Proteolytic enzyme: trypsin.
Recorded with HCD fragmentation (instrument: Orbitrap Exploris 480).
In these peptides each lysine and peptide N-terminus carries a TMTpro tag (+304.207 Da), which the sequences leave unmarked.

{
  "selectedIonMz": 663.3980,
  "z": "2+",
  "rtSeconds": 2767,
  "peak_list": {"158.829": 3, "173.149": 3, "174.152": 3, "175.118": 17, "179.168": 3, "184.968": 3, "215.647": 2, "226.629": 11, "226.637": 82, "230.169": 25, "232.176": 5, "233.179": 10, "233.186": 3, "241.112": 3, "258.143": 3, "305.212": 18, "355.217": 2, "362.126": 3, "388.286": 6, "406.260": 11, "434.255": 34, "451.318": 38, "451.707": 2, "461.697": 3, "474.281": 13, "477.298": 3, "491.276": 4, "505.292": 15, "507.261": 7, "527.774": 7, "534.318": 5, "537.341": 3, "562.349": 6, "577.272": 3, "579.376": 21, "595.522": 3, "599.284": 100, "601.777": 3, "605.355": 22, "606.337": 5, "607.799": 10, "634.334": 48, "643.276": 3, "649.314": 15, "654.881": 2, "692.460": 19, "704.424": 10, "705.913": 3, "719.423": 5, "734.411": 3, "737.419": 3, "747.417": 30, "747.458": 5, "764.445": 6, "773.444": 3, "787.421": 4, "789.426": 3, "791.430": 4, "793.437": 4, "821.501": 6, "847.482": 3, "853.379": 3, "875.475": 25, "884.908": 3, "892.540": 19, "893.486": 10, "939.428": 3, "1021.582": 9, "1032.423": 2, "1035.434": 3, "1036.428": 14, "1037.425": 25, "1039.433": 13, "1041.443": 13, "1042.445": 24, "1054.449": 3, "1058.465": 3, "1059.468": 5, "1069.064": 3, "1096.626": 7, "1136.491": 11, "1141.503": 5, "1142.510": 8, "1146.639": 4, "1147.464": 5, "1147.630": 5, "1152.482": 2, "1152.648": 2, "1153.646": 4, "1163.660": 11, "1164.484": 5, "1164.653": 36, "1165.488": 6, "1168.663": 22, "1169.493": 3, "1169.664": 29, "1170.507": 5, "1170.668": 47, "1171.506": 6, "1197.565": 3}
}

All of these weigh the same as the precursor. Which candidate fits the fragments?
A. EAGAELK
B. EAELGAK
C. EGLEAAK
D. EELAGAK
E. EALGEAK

It's B: EAELGAK. b and y ions matched in the spectrum: 6 for A, 10 for B, 5 for C, 6 for D and 6 for E.

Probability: 99%
Fragment matches: 451.318 = y1 | 579.376 = y3 | 692.460 = y4 | 821.501 = y5 | 892.540 = y6 | 434.255 = b1 | 505.292 = b2 | 634.334 = b3 | 747.417 = b4 | 875.475 = b6 | 562.349 = y3-NH3 | 406.260 = a1 | 477.298 = a2 | 606.337 = a3 | 719.423 = a4 | 847.482 = a6 | 654.881 = precursor-NH3²⁺ | 305.212 = intact tag